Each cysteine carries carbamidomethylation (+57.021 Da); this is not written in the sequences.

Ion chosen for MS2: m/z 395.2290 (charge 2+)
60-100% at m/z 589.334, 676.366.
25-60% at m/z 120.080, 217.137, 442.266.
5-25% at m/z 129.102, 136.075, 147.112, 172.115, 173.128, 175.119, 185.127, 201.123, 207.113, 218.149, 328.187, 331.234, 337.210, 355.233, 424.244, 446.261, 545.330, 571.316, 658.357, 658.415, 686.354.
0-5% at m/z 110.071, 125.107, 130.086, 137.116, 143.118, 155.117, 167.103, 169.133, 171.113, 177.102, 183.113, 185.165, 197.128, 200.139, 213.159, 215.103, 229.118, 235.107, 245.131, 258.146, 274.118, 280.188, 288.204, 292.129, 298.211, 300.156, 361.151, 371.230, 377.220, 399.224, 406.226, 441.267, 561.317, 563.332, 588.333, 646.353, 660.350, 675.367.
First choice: LSFSGLR[+10.0083]
How sure: 99%
Other candidates: -
Modifications: a heavy SILAC label on R7
Matched intensity: 59%
Source protein: Plectin (PLEC, Q15149)
Location: 3440-3446
Organism: Homo sapiens
Measured neutral mass: 788.443 Da
Annotated peaks: immonium F at 120.08, int(GL-CO) at 143.12, int(GL) at 171.11, a2 at 173.13, b2-H2O at 183.11, y1 at 185.13, b2 at 201.12, int(SF-CO) at 207.11, int(SF) at 235.11, int(SGL) at 258.15, int(FSG-H2O) at 274.12, int(FSG) at 292.13, y2 at 298.21, y3 at 355.23, y4 at 442.27, y5 at 589.33, y6-H2O at 658.36, y6 at 676.37

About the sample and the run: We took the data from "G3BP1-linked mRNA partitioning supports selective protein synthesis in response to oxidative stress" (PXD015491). Sample origin: Homo sapiens. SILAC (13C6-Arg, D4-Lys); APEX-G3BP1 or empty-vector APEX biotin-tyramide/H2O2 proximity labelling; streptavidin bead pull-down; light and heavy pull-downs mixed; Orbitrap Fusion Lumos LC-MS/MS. Conditions of this sample: strain: PC-3; material: cells; extract: streptavidin pull-down of APEX-biotinylated proteins; silac mix: light empty-vector APEX control and heavy APEX-G3BP1. Cleavage enzyme: trypsin. Fragmentation by HCD; spectra measured on Orbitrap Fusion Lumos.